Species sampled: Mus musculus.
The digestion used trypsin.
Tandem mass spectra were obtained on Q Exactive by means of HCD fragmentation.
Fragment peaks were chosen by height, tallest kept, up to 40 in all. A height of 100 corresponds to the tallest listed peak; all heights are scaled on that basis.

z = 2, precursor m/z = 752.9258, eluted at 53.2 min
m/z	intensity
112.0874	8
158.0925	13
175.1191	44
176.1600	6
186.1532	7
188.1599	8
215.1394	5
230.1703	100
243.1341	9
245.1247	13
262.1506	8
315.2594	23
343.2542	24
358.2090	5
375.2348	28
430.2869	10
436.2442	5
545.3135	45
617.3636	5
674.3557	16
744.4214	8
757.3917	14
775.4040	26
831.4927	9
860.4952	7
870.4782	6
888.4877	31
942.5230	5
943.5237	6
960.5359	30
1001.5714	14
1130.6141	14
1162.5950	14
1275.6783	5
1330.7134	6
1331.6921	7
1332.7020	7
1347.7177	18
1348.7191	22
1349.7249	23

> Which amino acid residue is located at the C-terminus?
Arginine [R].

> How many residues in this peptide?
It has 11 residues.

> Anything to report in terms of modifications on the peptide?
Yes. The peptide carries the following: a TMT 6/10/11-plex tag on the N-terminus.

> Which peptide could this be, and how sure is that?
(+229.16)-LSDETLLEISR
P(correct): 0.99

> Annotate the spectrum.
whole tag at 230.1703, b3 at 545.3135, y1 at 175.1191, b6 at 888.4877, y8 at 960.5359, y3 at 375.2348, b5 at 775.4040, b1 at 343.2542, a1 at 315.2594, b4 at 674.3557, y10 at 1162.5950, b7 at 1001.5714, b5-H2O at 757.3917, b8 at 1130.6141, y1-NH3 at 158.0925, y2-NH3 at 245.1247, b2 at 430.2869, internal-LE at 243.1341, y7 at 831.4927, y2 at 262.1506, immonium R-NH3 at 112.0874, a6 at 860.4952, b6-H2O at 870.4782, y8-H2O isotope at 943.5237, y3-NH3 at 358.2090, y5 at 617.3636, y8-H2O at 942.5230, internal-TL at 215.1394

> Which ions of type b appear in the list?
b1, b2, b3, b4, b5, b6, b7 and b8.

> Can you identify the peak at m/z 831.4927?
m/z 831.4927 is due to y7, that is, the last 7 residues (TLLEISR), charge 1+.

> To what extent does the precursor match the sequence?
Theoretical m/z = 752.9246, thus error = +1.5 ppm.

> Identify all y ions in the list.
y1, y2, y3, y5, y7, y8 and y10.